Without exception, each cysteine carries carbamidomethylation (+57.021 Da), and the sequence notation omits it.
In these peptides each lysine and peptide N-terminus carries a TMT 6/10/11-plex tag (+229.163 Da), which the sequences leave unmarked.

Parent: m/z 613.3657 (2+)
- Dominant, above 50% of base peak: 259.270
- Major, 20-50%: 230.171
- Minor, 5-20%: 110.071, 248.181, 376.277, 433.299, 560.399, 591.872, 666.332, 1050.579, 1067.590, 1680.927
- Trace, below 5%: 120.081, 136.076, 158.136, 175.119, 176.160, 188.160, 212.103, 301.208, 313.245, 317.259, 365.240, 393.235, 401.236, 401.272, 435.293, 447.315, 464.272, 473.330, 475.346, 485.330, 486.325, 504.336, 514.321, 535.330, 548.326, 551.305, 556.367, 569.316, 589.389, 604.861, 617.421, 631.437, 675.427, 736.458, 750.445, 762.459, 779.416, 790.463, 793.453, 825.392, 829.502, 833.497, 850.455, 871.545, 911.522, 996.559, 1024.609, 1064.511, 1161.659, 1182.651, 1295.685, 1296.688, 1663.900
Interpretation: YASDLAK, 0.99
PTMs: only the fixed ones; Molecular formula: C50[13C]8H94N10[15N]2O16; Share of listed intensity explained: 28%; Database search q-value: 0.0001; Taxon: Bacillus subtilis; Order not shown by the fragments: none
Peak labels: y(1) 376.277 | y(2) 447.315 | y(3) 560.399 | y(4) 675.427 | y(5) 762.459 | y(6) 833.497 | b(1) 393.235 | b(2) 464.272 | b(3) 551.305 | b(4) 666.332 | b(5) 779.416 | b(6) 850.455 | a(1) 365.240 | immonium Y 136.076 | cleaved tag 230.171

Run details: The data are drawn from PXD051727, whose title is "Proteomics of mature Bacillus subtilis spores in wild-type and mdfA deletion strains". The sample was prepared from Bacillus subtilis PY79. Conditions of this sample: strain: PY79; material: mature spores; extract: high pH reversed-phase peptide fraction; fraction: 3. Digestion of the proteins employed trypsin. The instrument was Orbitrap Fusion.